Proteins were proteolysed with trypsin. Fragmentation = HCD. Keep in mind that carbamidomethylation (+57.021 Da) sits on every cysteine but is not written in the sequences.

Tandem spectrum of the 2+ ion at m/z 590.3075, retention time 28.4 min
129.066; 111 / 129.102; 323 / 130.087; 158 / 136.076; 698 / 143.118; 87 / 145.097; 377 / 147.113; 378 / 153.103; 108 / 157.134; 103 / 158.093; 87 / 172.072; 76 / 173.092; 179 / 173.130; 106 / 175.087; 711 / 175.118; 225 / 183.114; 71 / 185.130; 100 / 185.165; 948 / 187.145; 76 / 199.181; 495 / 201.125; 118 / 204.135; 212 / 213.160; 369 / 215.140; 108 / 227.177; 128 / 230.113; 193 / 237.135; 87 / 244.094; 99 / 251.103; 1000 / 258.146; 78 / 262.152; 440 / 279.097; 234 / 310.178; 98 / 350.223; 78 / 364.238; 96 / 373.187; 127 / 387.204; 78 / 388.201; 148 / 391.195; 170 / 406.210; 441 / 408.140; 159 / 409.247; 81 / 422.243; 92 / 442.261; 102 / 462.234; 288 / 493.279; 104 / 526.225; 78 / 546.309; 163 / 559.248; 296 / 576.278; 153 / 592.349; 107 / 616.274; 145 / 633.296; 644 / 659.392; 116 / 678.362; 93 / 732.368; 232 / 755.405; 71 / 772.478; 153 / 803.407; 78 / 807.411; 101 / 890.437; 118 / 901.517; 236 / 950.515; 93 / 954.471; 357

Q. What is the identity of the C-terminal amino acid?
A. Lysine (K).

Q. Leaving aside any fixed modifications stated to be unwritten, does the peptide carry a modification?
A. No reportable modification.

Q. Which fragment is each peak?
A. a2 at 251.103, Imm-Y at 136.076, y1 at 147.113, y1-H2O at 129.102, y7 at 901.517, b2 at 279.097, y4 at 546.309, b3 at 408.140, y1-NH3 at 130.087, y6 at 772.478, y5 at 659.392, int ELLH at 493.279, y7-H2O²⁺ at 442.261, y2 at 310.178, int LLH at 364.238, y3 at 409.247, int LHV at 350.223

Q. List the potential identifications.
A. DYELLHVYK
Certainty: 0.99

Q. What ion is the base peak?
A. Assignment for m/z 251.103: a2, i.e. the first 2 residues (DY), charge 1+, minus CO.

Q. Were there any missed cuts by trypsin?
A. No site was missed.